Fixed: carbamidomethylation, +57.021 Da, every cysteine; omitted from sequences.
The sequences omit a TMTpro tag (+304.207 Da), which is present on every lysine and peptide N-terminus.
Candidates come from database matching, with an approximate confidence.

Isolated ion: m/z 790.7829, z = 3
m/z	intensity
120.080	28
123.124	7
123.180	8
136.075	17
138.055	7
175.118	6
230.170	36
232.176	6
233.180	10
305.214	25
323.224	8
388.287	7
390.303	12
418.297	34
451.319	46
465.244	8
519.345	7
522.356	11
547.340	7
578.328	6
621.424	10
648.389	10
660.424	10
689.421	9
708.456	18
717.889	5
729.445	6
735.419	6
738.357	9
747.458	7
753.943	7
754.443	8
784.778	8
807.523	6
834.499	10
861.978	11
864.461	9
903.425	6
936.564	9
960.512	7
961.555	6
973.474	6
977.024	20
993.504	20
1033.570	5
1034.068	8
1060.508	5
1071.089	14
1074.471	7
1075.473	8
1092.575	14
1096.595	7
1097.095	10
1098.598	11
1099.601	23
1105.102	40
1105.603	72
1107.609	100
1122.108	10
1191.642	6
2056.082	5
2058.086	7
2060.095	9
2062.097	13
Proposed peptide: ITESEEVVSREVSGIK 0.99
Mass error: -1.3 ppm
Intensity explained: 34%
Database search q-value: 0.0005
Organism: Homo sapiens
Neutral mass: 2369.327 Da
Fragment matches: 451.319 (y1 +K); 621.424 (y3 +GI); 708.456 (y4 +S); 807.523 (y5 +V); 936.564 (y6 +E); 689.421 (y10 2+); 753.943 (y11 2+ +E); 861.978 (y13 2+ +SE); 977.024 (y15 2+ +TE); 418.297 (b1 +I); 519.345 (b2 +T); 648.389 (b3 +E); 735.419 (b4 +S); 864.461 (b5 +E); 993.504 (b6 +E); 1092.575 (b7 +V); 1191.642 (b8 +V); 717.889 (b10 2+ +SR); 960.512 (b15 2+); 390.303 (a1); 784.778 (precursor-H2O 3+); 305.214 (whole tag); 754.443 (y11 2+ isotope)

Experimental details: Species sampled: Homo sapiens. Digestion was done with trypsin. Instrument: Orbitrap Exploris 480 (fragmentation by HCD).